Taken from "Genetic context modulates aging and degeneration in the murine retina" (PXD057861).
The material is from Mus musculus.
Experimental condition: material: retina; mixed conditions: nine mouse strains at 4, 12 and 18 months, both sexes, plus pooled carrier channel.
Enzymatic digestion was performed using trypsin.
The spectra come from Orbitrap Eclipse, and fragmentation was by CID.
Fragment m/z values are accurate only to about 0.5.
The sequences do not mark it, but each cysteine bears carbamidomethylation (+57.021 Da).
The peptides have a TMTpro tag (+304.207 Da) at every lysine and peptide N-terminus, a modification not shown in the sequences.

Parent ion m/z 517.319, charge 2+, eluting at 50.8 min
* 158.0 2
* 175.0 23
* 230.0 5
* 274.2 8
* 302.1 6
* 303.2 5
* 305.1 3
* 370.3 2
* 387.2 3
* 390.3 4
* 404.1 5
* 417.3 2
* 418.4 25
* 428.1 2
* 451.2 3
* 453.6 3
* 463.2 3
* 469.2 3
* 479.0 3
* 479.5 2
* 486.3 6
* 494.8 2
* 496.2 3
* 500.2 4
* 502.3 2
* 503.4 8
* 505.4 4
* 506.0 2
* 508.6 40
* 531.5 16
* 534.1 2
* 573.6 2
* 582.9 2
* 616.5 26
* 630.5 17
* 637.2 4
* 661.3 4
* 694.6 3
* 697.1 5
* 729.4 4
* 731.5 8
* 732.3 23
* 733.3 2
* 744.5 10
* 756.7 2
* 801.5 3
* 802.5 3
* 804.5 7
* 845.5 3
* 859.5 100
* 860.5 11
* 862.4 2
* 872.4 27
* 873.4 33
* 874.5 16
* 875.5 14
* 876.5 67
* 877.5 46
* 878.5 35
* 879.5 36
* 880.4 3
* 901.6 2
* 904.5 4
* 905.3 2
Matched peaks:
y1 175.0
y6 616.5
b1 418.4
b2 531.5
b4 731.5
b6 859.5
y5-NH3 486.3
a1 390.3
parent-H2O^2 508.6
b6 iso1 860.5
Rank 1: LLEAAGR
Conf.: leaning, 80%
Other possibilities: LLSPGSR (doubtful, 5%)
Another sequence also explains some of the peaks.